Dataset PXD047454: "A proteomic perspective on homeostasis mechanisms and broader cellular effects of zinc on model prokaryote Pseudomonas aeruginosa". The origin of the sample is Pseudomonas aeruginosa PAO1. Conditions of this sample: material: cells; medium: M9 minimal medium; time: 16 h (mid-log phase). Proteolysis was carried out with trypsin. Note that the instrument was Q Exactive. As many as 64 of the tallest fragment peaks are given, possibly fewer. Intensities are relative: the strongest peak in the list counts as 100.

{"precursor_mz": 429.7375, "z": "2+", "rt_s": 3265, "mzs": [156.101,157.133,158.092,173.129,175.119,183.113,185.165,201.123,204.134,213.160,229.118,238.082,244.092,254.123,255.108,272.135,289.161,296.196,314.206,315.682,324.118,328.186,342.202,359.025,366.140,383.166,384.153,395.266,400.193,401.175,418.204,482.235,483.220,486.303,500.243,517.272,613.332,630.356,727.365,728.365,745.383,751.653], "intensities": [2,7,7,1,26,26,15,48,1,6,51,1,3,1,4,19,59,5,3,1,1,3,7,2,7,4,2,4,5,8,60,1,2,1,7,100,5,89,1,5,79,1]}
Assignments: y1 +R at 175.119 | y2 +N at 289.161 | y3 +E at 418.204 | y4 +V at 517.272 | y5 +I at 630.356 | y5++ at 315.682 | y6 +D at 745.383 | b2 +LD at 229.118 | b3 +I at 342.202 | y1-NH3 at 158.092 | y2-NH3 at 272.135 | y3-H2O at 400.193 | y3-NH3 at 401.175 | y4-NH3 at 500.243 | y5-NH3 at 613.332 | a2 at 201.123 | a3 at 314.206 | int(IV-CO) at 185.165 | int(IV) at 213.160 | int(EN) at 244.092 | int(DIV) at 328.186
Matches:
  LDIVENR 0.99
Modifications: none
Explained intensity: 88%
Species: Pseudomonas aeruginosa
Order not fixed by the main ion series: none